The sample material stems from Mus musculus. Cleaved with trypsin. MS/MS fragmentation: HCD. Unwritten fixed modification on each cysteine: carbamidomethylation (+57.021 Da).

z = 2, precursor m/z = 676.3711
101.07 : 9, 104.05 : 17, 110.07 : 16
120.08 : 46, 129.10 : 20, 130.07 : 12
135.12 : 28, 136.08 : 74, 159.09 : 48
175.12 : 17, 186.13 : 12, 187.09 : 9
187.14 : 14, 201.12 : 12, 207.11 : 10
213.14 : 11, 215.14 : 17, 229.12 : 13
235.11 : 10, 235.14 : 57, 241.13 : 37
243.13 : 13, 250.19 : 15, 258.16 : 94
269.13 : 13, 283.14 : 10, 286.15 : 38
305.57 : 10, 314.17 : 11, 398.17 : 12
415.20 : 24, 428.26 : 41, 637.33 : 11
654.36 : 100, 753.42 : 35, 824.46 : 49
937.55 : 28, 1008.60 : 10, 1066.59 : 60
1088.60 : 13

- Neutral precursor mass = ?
  A neutral mass of 1350.728 Da follows from (m/z − 1.00728) × 2.

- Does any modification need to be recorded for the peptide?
  No, there is none to report.

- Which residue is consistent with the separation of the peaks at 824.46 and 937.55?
  The gap is 113.09, which matches leucine or isoleucine (L/I), residue mass 113.08.

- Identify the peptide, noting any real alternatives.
  WVELAVPEGPVR, 0.99

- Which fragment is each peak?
  159.09 = imm. W, 175.12 = y1, 201.12 = int. VE-CO, 215.14 = int. EL-CO, 229.12 = int. VE, 243.13 = int. EL, 258.16 = a2, 286.15 = b2, 314.17 = int. ELA, 415.20 = b3, 428.26 = y4, 637.33 = y6-NH3, 654.36 = y6, 753.42 = y7, 824.46 = y8, 937.55 = y9, 1066.59 = y10

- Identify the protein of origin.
  Obscurin (Obscn, A2AAJ9), residues 439 to 450.

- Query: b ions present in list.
  b2 and b3.

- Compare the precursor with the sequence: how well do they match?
  Since the calculated m/z is 676.3721, the error works out to -1.4 ppm.

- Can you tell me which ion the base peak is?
  For m/z 654.36, the assignment is y6: the last 6 residues (PEGPVR), charge 1+.